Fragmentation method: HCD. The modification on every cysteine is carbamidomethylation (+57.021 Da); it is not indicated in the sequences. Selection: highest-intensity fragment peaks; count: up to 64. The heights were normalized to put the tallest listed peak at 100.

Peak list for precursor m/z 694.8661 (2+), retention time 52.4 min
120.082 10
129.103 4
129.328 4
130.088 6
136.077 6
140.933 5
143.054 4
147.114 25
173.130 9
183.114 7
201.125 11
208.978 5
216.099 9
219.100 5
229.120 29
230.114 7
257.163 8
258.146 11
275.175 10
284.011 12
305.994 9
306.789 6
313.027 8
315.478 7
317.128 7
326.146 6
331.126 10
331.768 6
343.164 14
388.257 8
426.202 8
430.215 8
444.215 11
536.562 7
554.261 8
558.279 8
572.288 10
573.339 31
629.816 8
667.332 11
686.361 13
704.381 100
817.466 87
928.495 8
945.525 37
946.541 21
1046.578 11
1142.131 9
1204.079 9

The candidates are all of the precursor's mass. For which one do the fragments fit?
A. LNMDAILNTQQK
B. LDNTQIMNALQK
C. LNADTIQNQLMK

The answer is B. A count of matched b and y ions gives 2 for A, 11 for B and 1 for C.

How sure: secure, 99%
What each peak is:
* 129.103 = y1-18
* 130.088 = y1-17
* 147.114 = y1
* 201.125 = a2
* 216.099 = NT internal
* 229.120 = b2
* 230.114 = TQ internal
* 257.163 = y2-18
* 258.146 = y2-17
* 275.175 = y2
* 317.128 = MNA internal
* 331.126 = DNT internal
* 343.164 = b3
* 388.257 = y3
* 426.202 = b4-18
* 430.215 = IMNA internal
* 444.215 = b4
* 554.261 = b5-18
* 573.339 = y5
* 629.816 = y11-17^2
* 686.361 = prec-17^2
* 704.381 = y6
* 817.466 = y7
* 928.495 = y8-17
* 945.525 = y8
* 1046.578 = y9